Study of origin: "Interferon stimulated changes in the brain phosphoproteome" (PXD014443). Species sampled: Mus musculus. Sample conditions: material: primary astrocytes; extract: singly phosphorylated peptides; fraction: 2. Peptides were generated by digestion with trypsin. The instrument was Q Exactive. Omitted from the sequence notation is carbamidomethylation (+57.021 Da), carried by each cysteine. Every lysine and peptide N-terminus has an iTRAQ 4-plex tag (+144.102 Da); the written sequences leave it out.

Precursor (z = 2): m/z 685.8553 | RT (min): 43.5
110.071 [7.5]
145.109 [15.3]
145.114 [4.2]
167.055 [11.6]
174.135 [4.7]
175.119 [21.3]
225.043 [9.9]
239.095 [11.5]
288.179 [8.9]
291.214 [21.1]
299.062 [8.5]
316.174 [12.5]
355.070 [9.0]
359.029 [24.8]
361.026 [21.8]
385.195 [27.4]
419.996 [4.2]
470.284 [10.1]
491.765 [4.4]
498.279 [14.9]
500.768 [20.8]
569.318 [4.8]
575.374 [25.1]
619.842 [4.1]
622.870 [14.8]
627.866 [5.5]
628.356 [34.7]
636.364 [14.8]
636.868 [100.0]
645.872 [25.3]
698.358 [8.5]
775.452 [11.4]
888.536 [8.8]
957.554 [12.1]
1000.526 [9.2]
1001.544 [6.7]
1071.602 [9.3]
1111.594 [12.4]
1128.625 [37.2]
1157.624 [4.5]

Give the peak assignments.
y1 +K at 291.214; y3 +QR at 575.374; y5 +AE at 775.452; y6 +L at 888.536; b2 +GN at 316.174; y7-H3PO4 at 957.554; y8-H3PO4 at 1071.602; b3-H3PO4 at 385.195; b4-H3PO4 at 498.279; b5-H3PO4 at 569.318; b6-H3PO4 at 698.358; b8-H3PO4^2 at 491.765; a1 at 174.135; a2 at 288.179; precursor-H3PO4^2 at 636.868; tag ion at 145.109

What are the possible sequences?
GNS[Phospho]LAEQRK (secure, 99%)

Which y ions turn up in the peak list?
y1, y3, y5 and y6.

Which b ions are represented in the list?
b2.

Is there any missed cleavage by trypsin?
Missed after R8; count 1.

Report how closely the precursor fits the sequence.
theoretical_mz=685.8552; error=+0.1 ppm.